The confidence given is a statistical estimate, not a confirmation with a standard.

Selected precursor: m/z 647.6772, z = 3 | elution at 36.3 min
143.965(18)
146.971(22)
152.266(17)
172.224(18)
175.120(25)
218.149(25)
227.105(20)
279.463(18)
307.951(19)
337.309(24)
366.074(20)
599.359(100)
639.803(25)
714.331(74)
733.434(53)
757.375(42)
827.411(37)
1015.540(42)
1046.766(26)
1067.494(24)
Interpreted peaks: y2 = 218.149; y9 = 1015.540; b6 = 714.331; b7 = 827.411; b13^2+ = 757.375
Top candidate: RAGWNELVSEKENPIAK [high]
PTMs: none | Precursor error: -0.9 ppm | Protein: Plasma membrane ATPase (ASPBRDRAFT_131155, A0A1L9UCL1) | Location: 121-137 | Species: Aspergillus brasiliensis | Precursor neutral mass: 1940.010 Da

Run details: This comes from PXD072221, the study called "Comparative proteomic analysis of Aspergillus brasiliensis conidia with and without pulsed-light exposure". Biological source: Aspergillus brasiliensis CBS 101740. Experimental condition: strain: CBS 101740; material: conidia; treatment: pulsed light; dose: 1.24 J/cm2. Proteins were digested with trypsin. MS instrument: Q Exactive HF.